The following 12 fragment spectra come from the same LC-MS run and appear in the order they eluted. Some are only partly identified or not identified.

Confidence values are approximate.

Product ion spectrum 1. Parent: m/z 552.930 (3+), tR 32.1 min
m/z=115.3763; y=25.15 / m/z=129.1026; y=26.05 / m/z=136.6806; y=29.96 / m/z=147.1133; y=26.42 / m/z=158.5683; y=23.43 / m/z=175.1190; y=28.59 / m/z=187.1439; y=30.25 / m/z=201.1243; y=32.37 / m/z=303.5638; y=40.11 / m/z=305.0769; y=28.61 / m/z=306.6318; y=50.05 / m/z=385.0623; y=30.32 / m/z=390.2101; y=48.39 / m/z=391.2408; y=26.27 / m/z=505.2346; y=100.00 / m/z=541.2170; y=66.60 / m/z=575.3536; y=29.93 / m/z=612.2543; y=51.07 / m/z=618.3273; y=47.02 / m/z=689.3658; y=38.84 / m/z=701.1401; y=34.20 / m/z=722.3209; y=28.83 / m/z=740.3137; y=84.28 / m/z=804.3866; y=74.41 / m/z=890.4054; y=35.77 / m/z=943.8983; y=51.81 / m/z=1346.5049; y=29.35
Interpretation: HGTC[Propionamide]AAQLDALN[Deamidated]SQR (0.98)
Identified fragments: {"y4": 505.2346, "b7": 740.3137, "y7": 804.3866, "b5": 541.2170, "b6": 612.2543, "b6(2+)": 306.6318, "y3": 390.2101, "y5": 618.3273, "y6": 689.3658, "y1": 175.1190}

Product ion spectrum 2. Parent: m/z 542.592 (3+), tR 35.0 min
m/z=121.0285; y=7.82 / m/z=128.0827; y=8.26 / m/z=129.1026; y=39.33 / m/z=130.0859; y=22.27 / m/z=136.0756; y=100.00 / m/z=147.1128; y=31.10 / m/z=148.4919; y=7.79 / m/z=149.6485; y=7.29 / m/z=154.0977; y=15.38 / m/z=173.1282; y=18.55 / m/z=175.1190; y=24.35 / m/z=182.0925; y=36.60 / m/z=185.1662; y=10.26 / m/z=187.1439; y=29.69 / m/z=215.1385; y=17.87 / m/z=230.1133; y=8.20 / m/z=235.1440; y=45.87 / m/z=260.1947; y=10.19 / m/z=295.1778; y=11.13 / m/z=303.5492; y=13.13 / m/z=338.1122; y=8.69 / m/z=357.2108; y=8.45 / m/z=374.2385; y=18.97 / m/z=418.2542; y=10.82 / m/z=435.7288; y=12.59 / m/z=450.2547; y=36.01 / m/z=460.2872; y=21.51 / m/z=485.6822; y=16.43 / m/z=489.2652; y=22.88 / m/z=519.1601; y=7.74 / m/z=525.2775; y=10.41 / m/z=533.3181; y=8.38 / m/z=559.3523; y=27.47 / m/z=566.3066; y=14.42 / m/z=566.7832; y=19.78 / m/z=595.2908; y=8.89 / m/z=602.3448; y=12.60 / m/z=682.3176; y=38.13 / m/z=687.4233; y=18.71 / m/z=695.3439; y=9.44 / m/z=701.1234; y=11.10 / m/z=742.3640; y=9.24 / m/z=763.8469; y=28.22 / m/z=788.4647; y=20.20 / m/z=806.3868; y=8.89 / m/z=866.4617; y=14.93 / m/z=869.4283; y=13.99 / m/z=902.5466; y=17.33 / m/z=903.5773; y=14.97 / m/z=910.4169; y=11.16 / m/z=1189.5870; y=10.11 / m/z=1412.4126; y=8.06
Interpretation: VYC[Propionamide]GHEYTIN[Deamidated]NLK (0.98)
Identified fragments: {"immonium Y": 136.0756, "a2": 235.1440, "y1-18": 129.1026, "y11(2+)": 682.3176, "y1": 147.1128, "int TI-28": 187.1439, "y12(2+)": 763.8469, "y4": 489.2652, "y1-17": 130.0859, "y9(2+)": 566.7832, "y3": 374.2385, "int TI": 215.1385, "y7": 866.4617, "y5": 602.3448, "y2": 260.1947, "y10": 1189.5870, "y10(2+)": 595.2908, "y3-17": 357.2108}

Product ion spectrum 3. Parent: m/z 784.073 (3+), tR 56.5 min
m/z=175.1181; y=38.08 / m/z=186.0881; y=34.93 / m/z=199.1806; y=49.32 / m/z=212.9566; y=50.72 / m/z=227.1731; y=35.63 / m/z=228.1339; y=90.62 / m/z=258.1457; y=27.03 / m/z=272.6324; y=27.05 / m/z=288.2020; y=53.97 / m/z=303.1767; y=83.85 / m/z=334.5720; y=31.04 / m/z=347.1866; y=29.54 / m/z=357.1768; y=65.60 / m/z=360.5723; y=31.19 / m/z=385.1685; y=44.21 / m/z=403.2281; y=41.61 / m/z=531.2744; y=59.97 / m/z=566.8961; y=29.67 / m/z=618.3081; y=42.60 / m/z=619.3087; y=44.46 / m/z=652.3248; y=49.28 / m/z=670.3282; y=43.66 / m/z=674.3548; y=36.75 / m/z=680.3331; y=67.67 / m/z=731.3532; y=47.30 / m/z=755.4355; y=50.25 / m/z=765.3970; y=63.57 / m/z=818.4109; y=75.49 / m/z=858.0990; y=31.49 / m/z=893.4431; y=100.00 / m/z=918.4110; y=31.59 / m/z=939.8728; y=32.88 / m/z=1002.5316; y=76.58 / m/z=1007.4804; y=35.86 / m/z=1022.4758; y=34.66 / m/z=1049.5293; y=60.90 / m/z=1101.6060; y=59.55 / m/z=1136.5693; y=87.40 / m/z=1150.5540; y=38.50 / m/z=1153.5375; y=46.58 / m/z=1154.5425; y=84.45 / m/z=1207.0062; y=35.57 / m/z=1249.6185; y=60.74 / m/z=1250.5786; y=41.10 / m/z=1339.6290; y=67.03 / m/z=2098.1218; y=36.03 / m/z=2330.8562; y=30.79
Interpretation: QVIHPN[Deamidated]QIAVVQEQFSPSAEK (0.65); alternatively QVIHPNQ[Deamidated]IAVVQEQFSPSAEK (0.25)
Identified fragments, assuming the first: {"y8": 893.4431, "b2": 228.1339, "b9": 1002.5316, "b7": 818.4109, "int N[Deamidated]QI": 357.1768, "y11": 1249.6185, "y5": 531.2744, "b10": 1101.6060, "int PSAE": 385.1685, "y6": 618.3081, "y10": 1150.5540, "y9": 1022.4758, "y3": 347.1866, "y2-18": 258.1457}

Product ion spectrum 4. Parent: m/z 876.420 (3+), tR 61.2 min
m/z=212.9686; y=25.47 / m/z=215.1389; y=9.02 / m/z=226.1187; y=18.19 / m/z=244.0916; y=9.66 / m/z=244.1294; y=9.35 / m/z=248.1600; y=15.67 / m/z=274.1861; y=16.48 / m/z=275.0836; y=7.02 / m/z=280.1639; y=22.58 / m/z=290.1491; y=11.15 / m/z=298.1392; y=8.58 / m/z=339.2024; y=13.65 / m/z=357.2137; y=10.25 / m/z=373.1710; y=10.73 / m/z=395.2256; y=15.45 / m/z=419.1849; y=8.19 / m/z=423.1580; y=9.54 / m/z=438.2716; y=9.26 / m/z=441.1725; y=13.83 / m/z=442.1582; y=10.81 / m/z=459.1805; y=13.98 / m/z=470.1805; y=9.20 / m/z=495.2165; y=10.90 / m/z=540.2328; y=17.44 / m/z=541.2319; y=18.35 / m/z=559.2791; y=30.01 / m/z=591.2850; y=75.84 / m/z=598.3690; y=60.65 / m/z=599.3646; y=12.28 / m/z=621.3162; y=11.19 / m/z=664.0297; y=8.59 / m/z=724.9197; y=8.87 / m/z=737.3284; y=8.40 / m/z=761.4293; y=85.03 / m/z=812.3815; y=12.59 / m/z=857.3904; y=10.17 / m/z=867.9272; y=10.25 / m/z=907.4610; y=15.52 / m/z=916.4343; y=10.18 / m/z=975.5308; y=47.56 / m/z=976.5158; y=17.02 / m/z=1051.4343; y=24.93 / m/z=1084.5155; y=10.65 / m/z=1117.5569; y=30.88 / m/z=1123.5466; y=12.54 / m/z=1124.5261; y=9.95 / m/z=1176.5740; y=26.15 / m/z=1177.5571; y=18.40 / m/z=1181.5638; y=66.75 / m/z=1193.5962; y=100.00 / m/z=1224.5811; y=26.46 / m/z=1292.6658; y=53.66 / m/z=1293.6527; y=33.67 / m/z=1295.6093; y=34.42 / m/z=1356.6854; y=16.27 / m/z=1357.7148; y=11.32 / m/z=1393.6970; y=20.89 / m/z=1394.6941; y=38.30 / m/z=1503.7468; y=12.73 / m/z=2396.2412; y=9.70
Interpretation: unassigned

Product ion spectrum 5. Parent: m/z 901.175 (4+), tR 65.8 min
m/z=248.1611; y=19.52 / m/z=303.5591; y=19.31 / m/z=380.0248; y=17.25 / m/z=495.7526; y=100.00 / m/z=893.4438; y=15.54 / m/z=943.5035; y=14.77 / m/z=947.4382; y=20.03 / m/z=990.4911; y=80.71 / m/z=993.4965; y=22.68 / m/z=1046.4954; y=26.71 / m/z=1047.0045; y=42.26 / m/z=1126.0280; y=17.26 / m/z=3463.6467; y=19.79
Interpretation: ALNSYFEPAVEESASESRPESLSEPGSC[Propionamide]VDLTK isolated at M+2 (0.55)
Identified fragments: {"y9(2+)": 495.7526, "y9": 990.4911, "y19(2+) 13C": 1047.0045, "y19(2+)": 1046.4954, "y2": 248.1611, "y8": 893.4438}

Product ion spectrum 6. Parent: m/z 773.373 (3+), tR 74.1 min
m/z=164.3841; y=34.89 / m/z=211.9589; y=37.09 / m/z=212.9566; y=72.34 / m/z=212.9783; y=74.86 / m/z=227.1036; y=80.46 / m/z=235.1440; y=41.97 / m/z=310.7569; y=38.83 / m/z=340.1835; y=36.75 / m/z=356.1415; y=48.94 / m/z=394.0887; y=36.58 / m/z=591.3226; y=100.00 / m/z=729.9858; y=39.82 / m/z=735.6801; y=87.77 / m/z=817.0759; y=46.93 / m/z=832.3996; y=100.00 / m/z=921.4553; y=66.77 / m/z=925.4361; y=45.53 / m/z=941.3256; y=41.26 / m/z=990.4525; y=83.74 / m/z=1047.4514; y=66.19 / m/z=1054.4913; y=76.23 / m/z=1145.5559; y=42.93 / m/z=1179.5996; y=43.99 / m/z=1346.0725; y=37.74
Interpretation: LPEEWSQW[Trp->Kynurenin]LSHSGWPGYVR (0.35)
Identified fragments: {"y5": 591.3226, "y14(2+)": 832.3996, "y17(2+)": 1054.4913, "y8": 921.4553, "int PEE": 356.1415, "y15(2+)": 925.4361, "y10": 1145.5559, "b3": 340.1835}

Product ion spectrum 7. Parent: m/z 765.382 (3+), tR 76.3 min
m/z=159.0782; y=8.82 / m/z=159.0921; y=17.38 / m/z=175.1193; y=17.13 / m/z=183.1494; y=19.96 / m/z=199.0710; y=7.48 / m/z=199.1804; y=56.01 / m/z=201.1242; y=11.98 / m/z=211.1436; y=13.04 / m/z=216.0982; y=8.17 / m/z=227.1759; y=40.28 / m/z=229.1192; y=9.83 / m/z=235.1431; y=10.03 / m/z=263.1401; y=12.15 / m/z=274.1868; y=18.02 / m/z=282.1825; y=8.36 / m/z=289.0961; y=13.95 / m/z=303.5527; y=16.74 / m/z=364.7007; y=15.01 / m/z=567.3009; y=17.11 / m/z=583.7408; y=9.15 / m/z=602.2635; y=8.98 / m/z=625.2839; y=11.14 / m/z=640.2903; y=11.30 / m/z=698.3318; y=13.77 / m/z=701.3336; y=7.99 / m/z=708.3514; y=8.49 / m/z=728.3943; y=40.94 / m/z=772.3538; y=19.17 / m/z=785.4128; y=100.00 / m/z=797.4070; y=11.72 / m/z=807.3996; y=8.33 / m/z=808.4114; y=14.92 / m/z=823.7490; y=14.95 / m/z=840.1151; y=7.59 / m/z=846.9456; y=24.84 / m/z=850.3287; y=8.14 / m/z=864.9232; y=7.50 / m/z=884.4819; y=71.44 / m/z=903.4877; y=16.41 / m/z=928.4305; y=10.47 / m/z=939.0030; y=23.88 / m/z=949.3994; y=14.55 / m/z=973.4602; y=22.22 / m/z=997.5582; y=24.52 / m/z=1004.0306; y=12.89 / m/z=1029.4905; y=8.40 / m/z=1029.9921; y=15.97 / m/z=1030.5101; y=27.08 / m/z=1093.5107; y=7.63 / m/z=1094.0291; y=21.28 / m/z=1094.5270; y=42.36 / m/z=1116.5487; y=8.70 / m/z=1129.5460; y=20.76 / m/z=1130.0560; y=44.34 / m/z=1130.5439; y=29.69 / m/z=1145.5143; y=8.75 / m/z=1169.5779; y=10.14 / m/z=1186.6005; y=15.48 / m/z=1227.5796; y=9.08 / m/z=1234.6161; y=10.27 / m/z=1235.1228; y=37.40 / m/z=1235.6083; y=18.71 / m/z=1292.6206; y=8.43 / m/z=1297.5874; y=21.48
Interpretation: GGC[Propionamide]EAIVDTGTSLIVGPVEEVR plus a sodium ion in place of a proton (+21.982 Da), site not determined (0.90)
Identified fragments: {"y7": 785.4128, "y8": 884.4819, "y6": 728.3943, "y16(2+)": 846.9456, "y9": 997.5582, "y18(2+)": 939.0030, "b13": 1297.5874, "y2": 274.1868, "y1": 175.1193, "y17(2+)": 903.4877, "y6(2+)": 364.7007, "b3": 289.0961, "y15(2+)": 797.4070, "b6": 602.2635, "b7": 701.3336}

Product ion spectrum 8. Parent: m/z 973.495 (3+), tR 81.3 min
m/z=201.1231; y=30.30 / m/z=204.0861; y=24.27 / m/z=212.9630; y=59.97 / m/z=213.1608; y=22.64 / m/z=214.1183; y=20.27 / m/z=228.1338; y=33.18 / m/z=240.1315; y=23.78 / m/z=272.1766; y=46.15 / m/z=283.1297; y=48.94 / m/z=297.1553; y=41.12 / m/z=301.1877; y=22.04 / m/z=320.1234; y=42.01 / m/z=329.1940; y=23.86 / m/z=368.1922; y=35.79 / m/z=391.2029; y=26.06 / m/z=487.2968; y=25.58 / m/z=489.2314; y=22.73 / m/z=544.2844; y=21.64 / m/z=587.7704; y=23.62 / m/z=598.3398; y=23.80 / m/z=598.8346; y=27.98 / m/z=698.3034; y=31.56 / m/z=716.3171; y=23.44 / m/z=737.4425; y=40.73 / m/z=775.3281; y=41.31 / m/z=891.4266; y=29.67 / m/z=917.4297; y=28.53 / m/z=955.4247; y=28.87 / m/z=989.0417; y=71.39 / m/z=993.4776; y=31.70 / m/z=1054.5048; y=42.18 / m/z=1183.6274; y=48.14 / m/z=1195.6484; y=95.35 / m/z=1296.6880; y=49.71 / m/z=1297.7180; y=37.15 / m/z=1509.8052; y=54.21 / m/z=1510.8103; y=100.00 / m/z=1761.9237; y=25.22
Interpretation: FDGVLGM[Oxidation]GFPAQ[Deamidated]AVGGVTPVFDHILAQR isolated at M+2 (0.90)
Identified fragments: {"y14 13C": 1510.8103, "y10": 1195.6484, "y19(2+)": 989.0417, "y14": 1509.8052, "y11": 1296.6880, "b3": 320.1234, "y6": 737.4425, "int AVG": 228.1338, "y4": 487.2968, "y10(2+)": 598.3398, "int VGG": 214.1183}

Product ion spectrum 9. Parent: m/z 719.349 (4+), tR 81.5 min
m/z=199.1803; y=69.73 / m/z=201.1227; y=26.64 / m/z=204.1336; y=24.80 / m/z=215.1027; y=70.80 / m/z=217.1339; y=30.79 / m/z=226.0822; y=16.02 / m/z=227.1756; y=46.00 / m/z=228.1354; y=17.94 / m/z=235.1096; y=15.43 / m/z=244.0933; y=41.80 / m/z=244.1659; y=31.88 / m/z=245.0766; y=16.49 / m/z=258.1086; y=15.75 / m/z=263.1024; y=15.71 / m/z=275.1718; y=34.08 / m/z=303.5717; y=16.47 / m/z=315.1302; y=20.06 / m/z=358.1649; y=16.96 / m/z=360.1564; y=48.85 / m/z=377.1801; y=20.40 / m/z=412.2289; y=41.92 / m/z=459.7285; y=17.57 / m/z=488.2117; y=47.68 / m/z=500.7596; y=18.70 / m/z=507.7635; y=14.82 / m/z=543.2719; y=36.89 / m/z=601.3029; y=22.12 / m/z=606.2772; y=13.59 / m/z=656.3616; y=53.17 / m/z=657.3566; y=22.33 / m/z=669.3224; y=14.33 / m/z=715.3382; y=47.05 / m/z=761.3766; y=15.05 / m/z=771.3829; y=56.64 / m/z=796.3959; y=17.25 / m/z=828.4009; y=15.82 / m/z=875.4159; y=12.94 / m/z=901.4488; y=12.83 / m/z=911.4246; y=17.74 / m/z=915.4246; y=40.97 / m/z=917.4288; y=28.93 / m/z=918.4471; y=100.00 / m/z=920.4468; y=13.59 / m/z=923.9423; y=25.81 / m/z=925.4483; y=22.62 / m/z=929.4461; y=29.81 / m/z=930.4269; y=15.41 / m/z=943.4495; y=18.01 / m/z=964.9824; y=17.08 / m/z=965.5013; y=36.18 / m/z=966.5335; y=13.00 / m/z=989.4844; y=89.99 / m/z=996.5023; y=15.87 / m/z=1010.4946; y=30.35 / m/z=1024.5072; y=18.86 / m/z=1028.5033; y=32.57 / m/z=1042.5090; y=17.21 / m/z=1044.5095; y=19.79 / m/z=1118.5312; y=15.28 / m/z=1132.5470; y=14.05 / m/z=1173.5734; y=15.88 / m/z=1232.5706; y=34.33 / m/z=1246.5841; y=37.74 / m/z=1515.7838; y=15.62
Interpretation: VDEFVTHSLPFDQINE[Methyl]AFDLMHAGK (0.80)
Identified fragments: {"y8": 918.4471, "y9": 989.4844, "b2": 215.1027, "y7": 771.3829, "y6": 656.3616, "int PFD": 360.1564, "int PFDQ": 488.2117, "int PFDQIN": 715.3382, "y4": 412.2289, "int DQ": 244.0933, "b8": 915.4246, "y11": 1246.5841, "y5": 543.2719, "y3": 275.1718, "b9": 1028.5033, "b9-18": 1010.4946, "int VT": 201.1227, "y16(2+)": 923.9423, "y2": 204.1336, "b16(2+)": 943.4495, "int IN": 228.1354, "y8(2+)": 459.7285, "int DE": 245.0766, "int NE[Methyl]": 258.1086, "int FD": 263.1024, "int FD-28": 235.1096, "y10": 1132.5470, "y15(2+)": 875.4159}

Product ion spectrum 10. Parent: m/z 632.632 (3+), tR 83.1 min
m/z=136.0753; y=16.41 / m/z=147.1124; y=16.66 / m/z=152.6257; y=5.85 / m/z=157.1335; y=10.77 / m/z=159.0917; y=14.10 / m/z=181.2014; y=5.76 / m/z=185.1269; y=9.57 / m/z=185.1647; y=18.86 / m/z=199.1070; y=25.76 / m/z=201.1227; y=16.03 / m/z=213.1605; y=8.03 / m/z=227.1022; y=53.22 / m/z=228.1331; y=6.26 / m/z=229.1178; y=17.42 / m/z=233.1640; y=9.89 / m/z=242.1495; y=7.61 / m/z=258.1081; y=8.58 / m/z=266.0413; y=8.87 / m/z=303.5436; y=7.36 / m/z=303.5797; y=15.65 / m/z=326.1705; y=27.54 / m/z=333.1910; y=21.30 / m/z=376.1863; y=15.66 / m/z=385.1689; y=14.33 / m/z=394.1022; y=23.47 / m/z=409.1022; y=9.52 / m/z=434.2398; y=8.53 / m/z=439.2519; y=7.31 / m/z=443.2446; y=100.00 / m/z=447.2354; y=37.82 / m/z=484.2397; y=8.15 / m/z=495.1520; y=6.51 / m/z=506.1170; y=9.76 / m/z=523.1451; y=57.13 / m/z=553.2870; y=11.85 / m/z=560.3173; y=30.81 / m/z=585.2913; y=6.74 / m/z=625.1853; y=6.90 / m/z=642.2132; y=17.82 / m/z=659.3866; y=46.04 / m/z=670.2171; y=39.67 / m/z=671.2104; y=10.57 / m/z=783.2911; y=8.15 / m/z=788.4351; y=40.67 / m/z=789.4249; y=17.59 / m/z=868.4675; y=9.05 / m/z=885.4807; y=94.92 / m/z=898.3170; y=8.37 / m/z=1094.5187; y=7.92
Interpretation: NC[Trioxidation]QEFLDLPEVINWK (0.90)
Identified fragments: {"y7(2+)": 443.2446, "y7": 885.4807, "b4": 523.1451, "int PE": 227.1022, "y5": 659.3866, "y6": 788.4351, "b5": 670.2171, "y3": 447.2354, "y4": 560.3173, "int DLP": 326.1705, "int PE-28": 199.1070, "b3": 394.1022, "y2": 333.1910, "int VI-28": 185.1647, "a5": 642.2132, "int LD": 229.1178, "y1": 147.1124, "int LD-28": 201.1227, "int FLD": 376.1863, "immonium W": 159.0917, "b4-17": 506.1170, "int C[Trioxidation]QE": 409.1022, "b2": 266.0413, "int QE": 258.1081, "y7-18(2+)": 434.2398, "b7": 898.3170, "b6": 783.2911, "int VI": 213.1605, "int LDLP": 439.2519, "a4": 495.1520, "int IN": 228.1331}

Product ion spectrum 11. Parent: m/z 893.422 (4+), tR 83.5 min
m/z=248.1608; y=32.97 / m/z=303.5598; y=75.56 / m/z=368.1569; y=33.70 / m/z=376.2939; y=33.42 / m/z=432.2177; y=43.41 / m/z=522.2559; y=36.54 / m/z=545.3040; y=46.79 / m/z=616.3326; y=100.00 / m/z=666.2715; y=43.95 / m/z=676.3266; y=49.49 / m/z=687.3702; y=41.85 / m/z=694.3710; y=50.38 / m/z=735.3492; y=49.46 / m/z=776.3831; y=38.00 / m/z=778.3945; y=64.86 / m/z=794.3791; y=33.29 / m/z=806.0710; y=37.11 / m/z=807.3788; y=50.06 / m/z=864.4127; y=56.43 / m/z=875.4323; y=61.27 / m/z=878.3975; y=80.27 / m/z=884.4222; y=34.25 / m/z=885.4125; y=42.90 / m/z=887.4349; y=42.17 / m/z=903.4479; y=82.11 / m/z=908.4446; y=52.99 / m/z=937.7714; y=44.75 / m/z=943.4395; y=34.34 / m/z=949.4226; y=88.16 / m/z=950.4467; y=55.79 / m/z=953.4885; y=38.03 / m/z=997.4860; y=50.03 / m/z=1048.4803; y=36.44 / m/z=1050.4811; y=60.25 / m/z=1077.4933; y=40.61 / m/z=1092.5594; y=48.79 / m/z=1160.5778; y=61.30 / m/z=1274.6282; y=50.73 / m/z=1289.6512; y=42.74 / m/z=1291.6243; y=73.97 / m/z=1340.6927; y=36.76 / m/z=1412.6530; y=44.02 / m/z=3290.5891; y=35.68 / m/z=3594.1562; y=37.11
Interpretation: DIAEPHIPC[Propionamide]LMPEYFEPQIEEISEAALQER isolated at M+2 (0.50); alternatively DIAEPHIPC[Propionamide]LMPEYFEPQ[Deamidated]IEEISEAALQER isolated at M+1 (0.40)
Identified fragments, assuming the first: {"y5": 616.3326, "y8": 903.4479, "b11": 1291.6243, "b10": 1160.5778, "y11": 1274.6282, "y4": 545.3040, "int PEYFE": 666.2715, "y3": 432.2177, "y6": 687.3702, "b7": 776.3831}

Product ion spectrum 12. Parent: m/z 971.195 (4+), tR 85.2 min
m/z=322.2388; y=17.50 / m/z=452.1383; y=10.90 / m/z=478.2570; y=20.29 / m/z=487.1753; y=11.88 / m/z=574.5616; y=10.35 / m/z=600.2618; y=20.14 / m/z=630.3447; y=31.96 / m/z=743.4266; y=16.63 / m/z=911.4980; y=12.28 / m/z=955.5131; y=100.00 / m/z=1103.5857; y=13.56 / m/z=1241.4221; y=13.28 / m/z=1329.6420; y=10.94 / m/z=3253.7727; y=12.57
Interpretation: DNQELSEQGTSFSQTC[Propionamide]LTQFFEDAFPDLPTEGVK isolated at M+2 (0.55)
Identified fragments: {"y9": 955.5131, "y6": 630.3447, "y9(2+)": 478.2570, "b5": 600.2618, "y7": 743.4266, "b4": 487.1753}

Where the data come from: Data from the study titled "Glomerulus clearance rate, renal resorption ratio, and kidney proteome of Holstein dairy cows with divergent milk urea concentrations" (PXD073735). Sample: Bos taurus. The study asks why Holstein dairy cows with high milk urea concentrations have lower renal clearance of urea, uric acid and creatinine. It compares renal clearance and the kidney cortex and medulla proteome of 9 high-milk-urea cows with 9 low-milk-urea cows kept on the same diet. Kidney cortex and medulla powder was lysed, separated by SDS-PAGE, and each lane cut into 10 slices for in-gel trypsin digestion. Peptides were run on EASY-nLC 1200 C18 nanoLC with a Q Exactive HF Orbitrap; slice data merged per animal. Proteolytic enzyme: trypsin. Mass spectrometer used: Q Exactive HF.